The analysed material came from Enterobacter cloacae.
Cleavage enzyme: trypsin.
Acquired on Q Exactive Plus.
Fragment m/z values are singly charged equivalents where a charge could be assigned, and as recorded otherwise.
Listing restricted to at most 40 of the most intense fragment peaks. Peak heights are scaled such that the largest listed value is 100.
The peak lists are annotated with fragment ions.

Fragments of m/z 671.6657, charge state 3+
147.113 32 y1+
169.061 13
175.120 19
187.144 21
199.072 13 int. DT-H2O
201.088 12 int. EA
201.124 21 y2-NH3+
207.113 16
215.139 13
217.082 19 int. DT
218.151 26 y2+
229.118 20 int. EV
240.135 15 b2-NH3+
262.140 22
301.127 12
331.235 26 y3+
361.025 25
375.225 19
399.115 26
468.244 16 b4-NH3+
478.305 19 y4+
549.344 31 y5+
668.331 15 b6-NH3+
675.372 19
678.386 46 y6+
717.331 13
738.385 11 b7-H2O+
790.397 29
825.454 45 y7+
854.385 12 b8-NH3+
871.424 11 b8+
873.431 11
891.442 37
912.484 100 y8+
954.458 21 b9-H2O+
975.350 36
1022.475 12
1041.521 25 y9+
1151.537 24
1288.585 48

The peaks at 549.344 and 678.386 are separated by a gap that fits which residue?
For a gap of 129.042, the match is glutamate (E), with residue mass 129.043.

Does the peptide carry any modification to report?
No, nothing to report.

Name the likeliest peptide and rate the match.
- QKEVEAADTESFEAFLAK (0.99)

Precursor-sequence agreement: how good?
Theoretical m/z 671.6652; mass error +0.7 ppm.

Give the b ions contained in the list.
b8.

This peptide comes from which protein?
Glutamate--cysteine ligase (gshA, A0A4Q2E5F3), residues 495 to 512.